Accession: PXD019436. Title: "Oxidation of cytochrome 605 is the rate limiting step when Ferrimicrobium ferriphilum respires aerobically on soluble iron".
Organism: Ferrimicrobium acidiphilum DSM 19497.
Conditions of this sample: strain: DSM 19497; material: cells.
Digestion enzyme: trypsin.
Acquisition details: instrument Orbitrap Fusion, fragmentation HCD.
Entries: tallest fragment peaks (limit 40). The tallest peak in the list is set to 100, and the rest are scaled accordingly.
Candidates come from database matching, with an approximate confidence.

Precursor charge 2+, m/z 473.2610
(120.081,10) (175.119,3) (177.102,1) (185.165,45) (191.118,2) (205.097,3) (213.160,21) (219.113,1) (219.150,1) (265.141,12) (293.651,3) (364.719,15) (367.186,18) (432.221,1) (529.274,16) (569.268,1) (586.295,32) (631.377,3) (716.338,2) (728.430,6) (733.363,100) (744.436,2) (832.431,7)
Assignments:
mz,ion
175.119,y1
432.221,y3
529.274,y4
265.141,y4(2+)
586.295,y5
293.651,y5(2+)
733.363,y6
367.186,y6(2+)
832.431,y7
213.160,b2
569.268,y5-17
716.338,y6-17
185.165,a2
177.102,internal FG-28
205.097,internal FG
120.081,imm(F)
ID: LVFGPQER
Confidence: very strong, 99%
Modifications: none; Molecular formula: C43H68N12O12; Calculated mass: 944.5080 Da; Error: -0.5 ppm; Explained intensity: 90%; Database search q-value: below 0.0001; Species: Ferrimicrobium acidiphilum; Measured neutral mass: 944.507 Da; Residues the ladder does not order: Q6-E7